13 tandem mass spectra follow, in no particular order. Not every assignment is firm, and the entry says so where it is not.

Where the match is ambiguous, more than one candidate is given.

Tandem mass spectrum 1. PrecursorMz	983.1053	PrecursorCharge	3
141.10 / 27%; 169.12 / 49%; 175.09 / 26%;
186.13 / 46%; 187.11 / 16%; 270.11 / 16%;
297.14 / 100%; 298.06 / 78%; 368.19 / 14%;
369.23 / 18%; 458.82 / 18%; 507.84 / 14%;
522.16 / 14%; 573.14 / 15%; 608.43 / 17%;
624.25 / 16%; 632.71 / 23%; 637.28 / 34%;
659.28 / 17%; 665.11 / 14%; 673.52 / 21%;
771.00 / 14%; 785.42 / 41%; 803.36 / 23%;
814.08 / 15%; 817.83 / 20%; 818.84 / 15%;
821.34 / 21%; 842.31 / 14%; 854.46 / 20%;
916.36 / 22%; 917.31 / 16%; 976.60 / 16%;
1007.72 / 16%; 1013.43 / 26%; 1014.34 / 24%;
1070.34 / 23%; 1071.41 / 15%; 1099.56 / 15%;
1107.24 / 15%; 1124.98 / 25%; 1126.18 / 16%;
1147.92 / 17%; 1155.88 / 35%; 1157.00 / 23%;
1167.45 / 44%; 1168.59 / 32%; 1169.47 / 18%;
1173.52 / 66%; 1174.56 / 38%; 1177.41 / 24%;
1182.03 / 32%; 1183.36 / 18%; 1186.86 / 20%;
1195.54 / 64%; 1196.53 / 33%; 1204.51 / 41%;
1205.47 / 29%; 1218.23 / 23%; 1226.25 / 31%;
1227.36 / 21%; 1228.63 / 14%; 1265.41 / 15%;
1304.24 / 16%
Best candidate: unknown

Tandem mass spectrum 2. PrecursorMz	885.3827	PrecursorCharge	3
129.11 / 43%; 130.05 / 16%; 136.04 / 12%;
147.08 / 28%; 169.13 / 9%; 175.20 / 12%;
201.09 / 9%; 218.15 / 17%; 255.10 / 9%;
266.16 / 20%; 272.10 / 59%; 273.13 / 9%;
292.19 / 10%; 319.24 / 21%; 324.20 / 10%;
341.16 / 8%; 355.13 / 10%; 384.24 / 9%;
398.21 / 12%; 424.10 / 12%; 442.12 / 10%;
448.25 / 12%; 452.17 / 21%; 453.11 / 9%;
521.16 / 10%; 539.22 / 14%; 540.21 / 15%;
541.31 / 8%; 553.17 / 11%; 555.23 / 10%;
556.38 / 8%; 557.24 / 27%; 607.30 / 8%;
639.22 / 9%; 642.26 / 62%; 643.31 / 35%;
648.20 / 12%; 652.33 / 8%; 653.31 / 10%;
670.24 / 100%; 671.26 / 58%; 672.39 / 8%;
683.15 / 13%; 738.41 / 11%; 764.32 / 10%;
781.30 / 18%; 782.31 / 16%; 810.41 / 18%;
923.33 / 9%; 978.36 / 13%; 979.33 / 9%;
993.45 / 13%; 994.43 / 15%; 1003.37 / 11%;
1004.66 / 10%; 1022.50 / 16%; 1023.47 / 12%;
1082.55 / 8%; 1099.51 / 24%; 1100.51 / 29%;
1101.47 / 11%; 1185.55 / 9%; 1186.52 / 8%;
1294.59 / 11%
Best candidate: AKTDHGAEIVYKS(ph)PVVS(ph)GDTS(ph)PR [strong]; or AKTDHGAEIVYKS(ph)PVVS(ph)GDT(ph)SPR [very weak]
Same sequence; the site is what is uncertain.
Stretches of unproven order: A1-H5, G6-E8, I9-V10, K12-V15, V16-D19, T20-S21
Fragment matches for the first candidate: y2 = 272.10; y5-H3PO4 = 557.24; b20-H2O(2+) = 1099.51; b8 = 810.41; y7-H3PO4 = 781.30; b10 = 1022.50; y4 = 540.21; y8 = 978.36; b4-H2O = 398.21; b10 M+1 = 1023.47; immonium Y = 136.04; y1 = 175.20; b5 = 553.17; a7 = 653.31; y8 M+1 = 979.33; y2-NH3 = 255.10; b11 = 1185.55; y3-H3PO4 or b7(2+) = 341.16

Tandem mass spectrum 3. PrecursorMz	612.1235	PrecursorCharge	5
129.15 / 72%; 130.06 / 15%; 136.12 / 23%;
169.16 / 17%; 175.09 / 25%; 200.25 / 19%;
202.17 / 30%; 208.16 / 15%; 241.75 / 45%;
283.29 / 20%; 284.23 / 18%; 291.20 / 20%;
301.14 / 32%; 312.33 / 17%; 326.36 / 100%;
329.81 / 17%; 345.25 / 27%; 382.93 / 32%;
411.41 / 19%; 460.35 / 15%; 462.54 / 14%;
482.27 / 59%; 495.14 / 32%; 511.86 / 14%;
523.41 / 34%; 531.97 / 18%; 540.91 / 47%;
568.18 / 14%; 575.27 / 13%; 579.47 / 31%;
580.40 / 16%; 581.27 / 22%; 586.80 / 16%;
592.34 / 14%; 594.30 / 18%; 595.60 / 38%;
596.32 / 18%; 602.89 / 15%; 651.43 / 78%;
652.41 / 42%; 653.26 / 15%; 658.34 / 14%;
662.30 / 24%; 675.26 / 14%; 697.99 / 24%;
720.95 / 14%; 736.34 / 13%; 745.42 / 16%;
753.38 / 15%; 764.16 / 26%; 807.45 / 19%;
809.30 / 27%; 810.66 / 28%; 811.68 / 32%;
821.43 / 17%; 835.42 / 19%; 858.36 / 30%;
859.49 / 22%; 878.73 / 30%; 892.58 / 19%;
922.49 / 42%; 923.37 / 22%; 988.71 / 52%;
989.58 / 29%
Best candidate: no confident match

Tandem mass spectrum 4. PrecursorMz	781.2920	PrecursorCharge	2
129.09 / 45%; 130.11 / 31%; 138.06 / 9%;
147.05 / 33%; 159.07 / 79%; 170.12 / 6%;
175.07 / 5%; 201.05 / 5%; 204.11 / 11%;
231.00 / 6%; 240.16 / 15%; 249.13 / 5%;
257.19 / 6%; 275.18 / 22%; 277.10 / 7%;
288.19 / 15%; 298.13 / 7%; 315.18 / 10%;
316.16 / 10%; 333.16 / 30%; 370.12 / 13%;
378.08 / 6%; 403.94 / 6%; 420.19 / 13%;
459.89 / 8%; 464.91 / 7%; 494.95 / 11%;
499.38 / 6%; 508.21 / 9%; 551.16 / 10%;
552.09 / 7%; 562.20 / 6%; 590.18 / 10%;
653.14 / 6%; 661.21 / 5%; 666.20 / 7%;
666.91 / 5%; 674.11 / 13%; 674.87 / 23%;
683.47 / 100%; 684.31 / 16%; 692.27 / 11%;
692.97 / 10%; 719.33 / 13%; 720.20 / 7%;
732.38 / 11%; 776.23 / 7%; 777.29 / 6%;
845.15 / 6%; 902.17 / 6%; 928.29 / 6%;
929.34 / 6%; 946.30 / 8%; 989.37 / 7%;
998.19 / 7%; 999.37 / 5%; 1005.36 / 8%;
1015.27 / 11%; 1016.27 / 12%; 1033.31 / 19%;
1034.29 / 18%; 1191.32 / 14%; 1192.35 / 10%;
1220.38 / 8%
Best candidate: RSGS(ph)GYEGS(ph)TSWK [very weak]; or RSGS(ph)GYEGST(ph)SWK [very weak]; or RS(ph)GSGYEGS(ph)TSWK [very weak]; or RSGSGYEGS(ph)T(ph)SWK [very weak]
Same sequence; the site is what is uncertain.
Fragment matches for the first candidate: immonium W = 159.07; a1 = 129.09; y1 = 147.05; y2 = 333.16; y3 = 420.19; b4-H3PO4 = 370.12; b7-H3PO4 = 719.33; parent-H3PO4(2+) = 732.38; y2-NH3 = 316.16; y5-H3PO4 or b6-H3PO4 = 590.18; y2-H2O = 315.18; b5-NH3 = 508.21; y11-H3PO4 = 1220.38; b7-H3PO4 M+1 = 720.20

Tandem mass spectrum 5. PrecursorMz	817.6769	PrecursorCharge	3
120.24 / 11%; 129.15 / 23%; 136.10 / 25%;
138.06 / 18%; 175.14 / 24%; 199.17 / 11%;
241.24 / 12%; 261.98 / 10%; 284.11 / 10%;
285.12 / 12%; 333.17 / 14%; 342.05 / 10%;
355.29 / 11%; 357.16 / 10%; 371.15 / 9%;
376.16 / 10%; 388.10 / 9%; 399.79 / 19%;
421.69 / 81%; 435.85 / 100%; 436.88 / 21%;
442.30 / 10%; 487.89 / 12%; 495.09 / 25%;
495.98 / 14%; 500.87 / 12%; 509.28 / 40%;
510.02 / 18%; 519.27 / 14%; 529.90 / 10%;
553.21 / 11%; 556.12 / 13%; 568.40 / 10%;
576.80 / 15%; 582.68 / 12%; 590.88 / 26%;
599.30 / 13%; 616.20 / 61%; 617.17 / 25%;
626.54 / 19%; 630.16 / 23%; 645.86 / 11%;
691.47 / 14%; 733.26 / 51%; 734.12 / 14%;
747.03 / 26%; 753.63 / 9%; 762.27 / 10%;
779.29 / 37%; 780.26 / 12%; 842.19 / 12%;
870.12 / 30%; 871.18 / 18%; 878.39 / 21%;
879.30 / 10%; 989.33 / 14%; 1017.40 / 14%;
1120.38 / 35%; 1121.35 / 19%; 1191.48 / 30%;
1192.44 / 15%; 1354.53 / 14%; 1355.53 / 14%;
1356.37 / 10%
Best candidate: TRENECHFY(ph)AGGQVYPGEASR [very strong]
Stretches of unproven order: T1-E5, G11-Q13, P16-E18
Fragment matches: b7(2+) = 435.85; y6 = 616.20; b6 = 733.26; b8(2+) = 509.28; y7 = 779.29; y11 = 1120.38; b7 = 870.12; y12 = 1191.48; y6 M+1 = 617.17; immonium Y = 136.10; y1 = 175.14; b5 = 630.16; y8 = 878.39; y11 M+1 = 1121.35; b7 M+1 = 871.18; y12 M+1 = 1192.44; a8 or y9-NH3 = 989.33; b6 M+1 = 734.12; y3 = 333.17; b8 = 1017.40; y7 M+1 = 780.26; y7-NH3 = 762.27; y2 = 261.98; y8 M+1 = 879.30

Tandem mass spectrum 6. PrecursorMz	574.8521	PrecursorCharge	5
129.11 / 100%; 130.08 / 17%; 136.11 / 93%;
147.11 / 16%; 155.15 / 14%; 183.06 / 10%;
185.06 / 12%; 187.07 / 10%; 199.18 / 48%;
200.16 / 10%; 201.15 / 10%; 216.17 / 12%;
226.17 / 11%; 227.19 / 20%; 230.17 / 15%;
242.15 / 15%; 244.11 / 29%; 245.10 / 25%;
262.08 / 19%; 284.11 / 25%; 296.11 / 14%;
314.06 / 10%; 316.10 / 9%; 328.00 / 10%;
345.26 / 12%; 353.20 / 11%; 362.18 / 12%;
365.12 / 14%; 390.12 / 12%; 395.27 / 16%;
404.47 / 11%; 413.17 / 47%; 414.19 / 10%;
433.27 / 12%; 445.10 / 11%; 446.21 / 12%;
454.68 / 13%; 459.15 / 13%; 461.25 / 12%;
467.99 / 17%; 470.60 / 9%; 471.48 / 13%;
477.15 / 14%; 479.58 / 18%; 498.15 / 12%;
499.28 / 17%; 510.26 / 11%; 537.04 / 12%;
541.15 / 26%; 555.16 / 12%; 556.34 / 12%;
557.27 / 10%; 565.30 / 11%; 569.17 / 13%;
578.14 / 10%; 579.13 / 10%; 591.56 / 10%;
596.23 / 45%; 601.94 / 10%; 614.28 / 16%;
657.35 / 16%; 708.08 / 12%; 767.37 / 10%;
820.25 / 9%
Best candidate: not identified

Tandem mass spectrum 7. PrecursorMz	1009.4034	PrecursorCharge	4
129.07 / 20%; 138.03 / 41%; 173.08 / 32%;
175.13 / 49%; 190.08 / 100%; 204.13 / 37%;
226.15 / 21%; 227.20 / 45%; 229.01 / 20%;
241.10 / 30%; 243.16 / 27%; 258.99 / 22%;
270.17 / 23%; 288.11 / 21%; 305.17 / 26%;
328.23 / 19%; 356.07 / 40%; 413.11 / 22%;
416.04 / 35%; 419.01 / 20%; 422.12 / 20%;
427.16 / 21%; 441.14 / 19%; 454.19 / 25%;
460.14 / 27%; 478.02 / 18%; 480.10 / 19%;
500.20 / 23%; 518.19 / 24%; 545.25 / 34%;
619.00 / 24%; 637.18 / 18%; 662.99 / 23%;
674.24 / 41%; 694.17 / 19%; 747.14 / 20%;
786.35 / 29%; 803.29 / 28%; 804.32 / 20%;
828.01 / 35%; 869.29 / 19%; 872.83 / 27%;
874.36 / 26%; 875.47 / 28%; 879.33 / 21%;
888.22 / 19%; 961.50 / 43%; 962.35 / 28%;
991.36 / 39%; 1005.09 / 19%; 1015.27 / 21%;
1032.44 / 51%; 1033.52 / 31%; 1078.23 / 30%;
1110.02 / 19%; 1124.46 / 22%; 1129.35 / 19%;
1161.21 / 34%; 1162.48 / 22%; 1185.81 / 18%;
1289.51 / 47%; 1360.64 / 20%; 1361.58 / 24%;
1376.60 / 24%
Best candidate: unidentified

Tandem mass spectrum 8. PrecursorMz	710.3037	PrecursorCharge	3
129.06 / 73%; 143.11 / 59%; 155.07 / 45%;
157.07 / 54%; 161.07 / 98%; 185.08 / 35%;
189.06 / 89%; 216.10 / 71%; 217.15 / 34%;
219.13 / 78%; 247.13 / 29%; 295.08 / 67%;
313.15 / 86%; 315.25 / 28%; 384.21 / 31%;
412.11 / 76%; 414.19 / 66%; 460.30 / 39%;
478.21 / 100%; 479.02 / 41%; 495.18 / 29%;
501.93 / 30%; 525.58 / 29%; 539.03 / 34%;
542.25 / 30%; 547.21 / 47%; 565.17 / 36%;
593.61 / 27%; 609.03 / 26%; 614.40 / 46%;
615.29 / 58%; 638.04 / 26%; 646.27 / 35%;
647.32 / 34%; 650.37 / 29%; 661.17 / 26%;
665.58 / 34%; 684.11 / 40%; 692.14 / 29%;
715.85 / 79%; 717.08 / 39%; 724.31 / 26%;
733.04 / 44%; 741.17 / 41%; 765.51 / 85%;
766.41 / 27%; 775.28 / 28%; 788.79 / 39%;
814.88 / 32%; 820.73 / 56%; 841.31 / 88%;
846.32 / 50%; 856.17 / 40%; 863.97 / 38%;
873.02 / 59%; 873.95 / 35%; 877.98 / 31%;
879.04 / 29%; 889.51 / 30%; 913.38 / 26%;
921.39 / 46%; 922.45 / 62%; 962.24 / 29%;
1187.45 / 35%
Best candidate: unassigned

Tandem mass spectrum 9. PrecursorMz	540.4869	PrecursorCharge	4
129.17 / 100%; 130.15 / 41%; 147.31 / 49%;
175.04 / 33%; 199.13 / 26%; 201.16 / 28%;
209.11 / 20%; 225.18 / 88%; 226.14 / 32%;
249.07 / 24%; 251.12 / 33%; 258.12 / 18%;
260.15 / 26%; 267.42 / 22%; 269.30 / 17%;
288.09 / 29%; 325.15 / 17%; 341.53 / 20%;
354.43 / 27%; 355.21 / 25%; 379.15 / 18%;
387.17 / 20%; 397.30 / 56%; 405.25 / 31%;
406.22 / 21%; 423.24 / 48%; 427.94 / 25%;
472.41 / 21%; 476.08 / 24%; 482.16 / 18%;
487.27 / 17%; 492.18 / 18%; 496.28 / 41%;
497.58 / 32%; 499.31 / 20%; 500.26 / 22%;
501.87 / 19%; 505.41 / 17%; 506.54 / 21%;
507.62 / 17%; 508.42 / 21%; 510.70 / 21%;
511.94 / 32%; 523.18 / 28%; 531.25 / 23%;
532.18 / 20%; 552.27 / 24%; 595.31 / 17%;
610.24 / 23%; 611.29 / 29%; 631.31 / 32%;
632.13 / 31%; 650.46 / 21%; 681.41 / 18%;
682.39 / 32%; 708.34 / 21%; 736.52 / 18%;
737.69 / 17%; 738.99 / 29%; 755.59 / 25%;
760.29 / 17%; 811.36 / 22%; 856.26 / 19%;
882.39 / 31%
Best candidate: HSPTEDDES(ph)AKAEADVHLK [moderate]; or HSPT(ph)EDDESAKAEADVHLK [very weak]; or HS(ph)PTEDDESAKAEADVHLK [very weak]
Same sequence; the site is what is uncertain.
Fragment matches for the first candidate: y1-H2O = 129.17; b2 = 225.18; y3 = 397.30; y1 = 147.31; b4 = 423.24; y4 = 496.28; y6 = 682.39; b4-H2O = 405.25; y8 = 882.39; y5 = 611.29; y2 = 260.15; y14-H3PO4(2+) = 755.59; b5 = 552.27; y7 = 811.36

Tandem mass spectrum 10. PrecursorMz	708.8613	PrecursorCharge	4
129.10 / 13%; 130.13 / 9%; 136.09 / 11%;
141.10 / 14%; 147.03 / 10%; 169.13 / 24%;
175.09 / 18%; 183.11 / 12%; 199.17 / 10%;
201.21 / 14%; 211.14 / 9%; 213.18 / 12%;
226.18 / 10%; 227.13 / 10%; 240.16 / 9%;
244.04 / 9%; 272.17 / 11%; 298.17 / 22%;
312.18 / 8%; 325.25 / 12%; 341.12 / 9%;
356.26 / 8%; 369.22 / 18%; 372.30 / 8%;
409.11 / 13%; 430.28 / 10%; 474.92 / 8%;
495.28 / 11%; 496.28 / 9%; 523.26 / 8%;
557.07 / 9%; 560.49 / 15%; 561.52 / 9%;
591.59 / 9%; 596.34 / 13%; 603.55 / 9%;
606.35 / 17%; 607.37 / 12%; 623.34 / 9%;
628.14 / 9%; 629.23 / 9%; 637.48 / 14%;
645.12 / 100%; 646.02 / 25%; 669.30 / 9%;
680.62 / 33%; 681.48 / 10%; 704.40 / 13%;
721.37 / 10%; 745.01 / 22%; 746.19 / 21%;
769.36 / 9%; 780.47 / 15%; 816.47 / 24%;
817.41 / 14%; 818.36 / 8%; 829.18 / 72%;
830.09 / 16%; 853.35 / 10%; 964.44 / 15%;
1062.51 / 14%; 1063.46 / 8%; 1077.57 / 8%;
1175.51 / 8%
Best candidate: APRTS(ph)PEQDLPAEAPAATVQPPRVPR via the M+1 peak [moderate]; or APRT(ph)SPEQDLPAEAPAATVQPPRVPR via the M+1 peak [very weak]
Same sequence; the site is what is uncertain.
Fragment matches for the first candidate: y12(2+) = 645.12; y16(2+) = 829.18; y13(2+) = 680.62; b2 = 169.13; y14(2+) = 745.01; y1 = 175.09; y5-H2O = 606.35; b9-H3PO4 = 964.44; y15(2+) = 780.47; b9 = 1062.51; a2 = 141.10; b3 = 325.25; y2 = 272.17; b5-H3PO4 = 495.28; y6 or b7-H3PO4 = 721.37; b12-H3PO4(2+) or y18-H2O(3+) = 623.34; b10-H3PO4 = 1077.57; b10 = 1175.51; b9 M+1 = 1063.46

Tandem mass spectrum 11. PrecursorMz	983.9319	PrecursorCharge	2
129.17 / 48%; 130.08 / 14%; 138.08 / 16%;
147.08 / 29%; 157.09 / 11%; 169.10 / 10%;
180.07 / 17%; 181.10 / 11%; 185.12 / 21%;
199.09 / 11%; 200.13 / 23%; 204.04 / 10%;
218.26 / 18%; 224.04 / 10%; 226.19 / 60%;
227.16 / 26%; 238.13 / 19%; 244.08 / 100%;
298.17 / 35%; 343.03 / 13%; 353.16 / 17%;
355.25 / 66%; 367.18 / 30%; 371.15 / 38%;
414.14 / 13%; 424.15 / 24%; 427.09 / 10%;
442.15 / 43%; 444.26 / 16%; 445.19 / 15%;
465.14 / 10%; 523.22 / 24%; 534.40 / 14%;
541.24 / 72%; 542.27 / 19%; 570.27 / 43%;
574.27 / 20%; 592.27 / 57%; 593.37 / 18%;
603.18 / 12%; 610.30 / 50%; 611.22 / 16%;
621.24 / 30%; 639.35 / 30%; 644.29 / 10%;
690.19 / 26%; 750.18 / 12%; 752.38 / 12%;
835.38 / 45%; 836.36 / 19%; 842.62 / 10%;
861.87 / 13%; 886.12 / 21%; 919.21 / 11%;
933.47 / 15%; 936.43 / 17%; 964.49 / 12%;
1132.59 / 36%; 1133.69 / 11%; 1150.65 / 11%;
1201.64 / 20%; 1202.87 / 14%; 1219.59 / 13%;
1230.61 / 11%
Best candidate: SPGEAKS(ph)PAEPKS(ph)PAEPK [very strong]
Stretches of unproven order: S1-P2, G3-E4, P8-E10, K12-S13, A15-E16
Fragment matches: y2 = 244.08; y5 = 541.24; y2-H2O = 226.19; y6-H3PO4 = 610.30; y1-H2O = 129.17; y8-H3PO4 = 835.38; b5 = 442.15; b6 = 570.27; b4 = 371.15; y11-H3PO4 = 1132.59; b7-H3PO4 = 639.35; y1 = 147.08; b5-H2O = 424.15; y5-H2O = 523.22; b2 = 185.12; y7 = 836.36; b4-H2O = 353.16; b10-H3PO4 = 936.43; y4 = 444.26; y6-H3PO4 M+1 = 611.22; y8 = 933.47; b17-H3PO4(2+) = 861.87; a5 = 414.14; y9-H3PO4 = 964.49; y11 = 1230.61; a2 = 157.09; y11-H3PO4 M+1 = 1133.69; b3-H2O = 224.04

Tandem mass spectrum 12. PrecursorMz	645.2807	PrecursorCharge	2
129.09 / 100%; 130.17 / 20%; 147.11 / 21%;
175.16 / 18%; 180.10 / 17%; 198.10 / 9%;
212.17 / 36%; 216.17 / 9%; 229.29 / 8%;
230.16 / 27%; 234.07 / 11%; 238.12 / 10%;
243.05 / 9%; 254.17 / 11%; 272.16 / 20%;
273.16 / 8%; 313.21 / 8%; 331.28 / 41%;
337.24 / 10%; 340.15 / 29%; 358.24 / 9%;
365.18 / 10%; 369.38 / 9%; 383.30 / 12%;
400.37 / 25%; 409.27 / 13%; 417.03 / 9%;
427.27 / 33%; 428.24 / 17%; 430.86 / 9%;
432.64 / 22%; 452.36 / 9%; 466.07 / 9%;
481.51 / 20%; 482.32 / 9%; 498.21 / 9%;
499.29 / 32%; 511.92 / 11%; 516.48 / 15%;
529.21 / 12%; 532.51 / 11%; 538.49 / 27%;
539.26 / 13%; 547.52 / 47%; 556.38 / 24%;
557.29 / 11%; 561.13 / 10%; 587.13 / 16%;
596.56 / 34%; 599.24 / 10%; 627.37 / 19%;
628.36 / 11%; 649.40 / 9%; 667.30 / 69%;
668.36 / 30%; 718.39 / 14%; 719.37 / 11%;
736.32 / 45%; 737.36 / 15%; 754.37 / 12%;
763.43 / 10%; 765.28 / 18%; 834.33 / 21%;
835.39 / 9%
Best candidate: AGTKS(ph)PAVS(ph)PSK [strong]
Stretches of unproven order: A1-G2, A7-V8
Fragment matches: b2 = 129.09; y7-H3PO4 = 667.30; y3 = 331.28; b3-H2O = 212.17; parent-H3PO4(2+) = 596.56; b5-H3PO4 = 427.27; y5-H3PO4 = 499.29; y6 = 668.36; b4-H2O = 340.15; b3 = 230.16; y8-H3PO4 = 834.33; y1 = 147.11; y7 = 765.28; y7(2+) = 383.30; y2 = 234.07; y2-H2O = 216.17; b4 = 358.24; y4 = 498.21; y8-H3PO4 M+1 = 835.39; y3-H2O = 313.21

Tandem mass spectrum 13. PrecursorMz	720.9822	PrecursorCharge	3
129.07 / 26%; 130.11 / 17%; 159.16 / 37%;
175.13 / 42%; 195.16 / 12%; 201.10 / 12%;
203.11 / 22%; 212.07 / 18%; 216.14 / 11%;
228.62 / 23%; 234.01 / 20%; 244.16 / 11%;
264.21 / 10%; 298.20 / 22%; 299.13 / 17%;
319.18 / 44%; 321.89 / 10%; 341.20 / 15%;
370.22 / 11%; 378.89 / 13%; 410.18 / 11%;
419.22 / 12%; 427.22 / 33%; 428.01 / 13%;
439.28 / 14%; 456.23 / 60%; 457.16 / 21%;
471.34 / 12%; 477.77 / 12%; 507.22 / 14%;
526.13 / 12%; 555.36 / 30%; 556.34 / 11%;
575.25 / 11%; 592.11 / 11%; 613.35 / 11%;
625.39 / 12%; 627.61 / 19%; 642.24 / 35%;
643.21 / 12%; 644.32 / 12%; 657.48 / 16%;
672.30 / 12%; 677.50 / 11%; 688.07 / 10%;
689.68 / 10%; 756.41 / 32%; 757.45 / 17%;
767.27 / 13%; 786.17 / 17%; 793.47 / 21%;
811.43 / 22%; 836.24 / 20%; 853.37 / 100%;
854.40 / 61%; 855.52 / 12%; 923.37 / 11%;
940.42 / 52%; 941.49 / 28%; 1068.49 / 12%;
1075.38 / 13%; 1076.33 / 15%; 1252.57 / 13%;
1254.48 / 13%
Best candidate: DSLSTHTS(ph)PSQSPNSVHGSR [weak]; or DSLS(ph)THTSPSQSPNSVHGSR [very weak]; or DSLSTHT(ph)SPSQSPNSVHGSR [very weak]; or DSLST(ph)HTSPSQSPNSVHGSR [very weak]
Same sequence; the site is what is uncertain.
Fragment matches for the first candidate: y8 or b16(2+) = 853.37; y4 = 456.23; y9 = 940.42; y3 = 319.18; y1 = 175.13; y6 = 642.24; y8(2+) = 427.22; y7 = 756.41; y5 = 555.36; y9 M+1 = 941.49; y4(2+) = 228.62; b2 = 203.11; b8-H3PO4 = 811.43; b3-H2O = 298.20; y4 M+1 = 457.16; y7 M+1 = 757.45; y12 = 1252.57; b10-H2O = 1075.38; y7(2+) = 378.89; y6 M+1 = 643.21; y10 = 1068.49; y17(2+) or y9-NH3 = 923.37; y2-H2O = 244.16; y5 M+1 = 556.34

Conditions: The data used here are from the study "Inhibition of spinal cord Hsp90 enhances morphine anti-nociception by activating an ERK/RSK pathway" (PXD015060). Sample origin: Mus musculus. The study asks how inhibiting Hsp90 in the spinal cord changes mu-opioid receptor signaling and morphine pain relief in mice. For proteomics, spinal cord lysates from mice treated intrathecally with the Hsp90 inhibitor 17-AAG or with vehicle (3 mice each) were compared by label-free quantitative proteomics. Measurements were performed with Orbitrap Fusion Lumos as the instrument. MS2 resolution: low (0.5 m/z tolerance).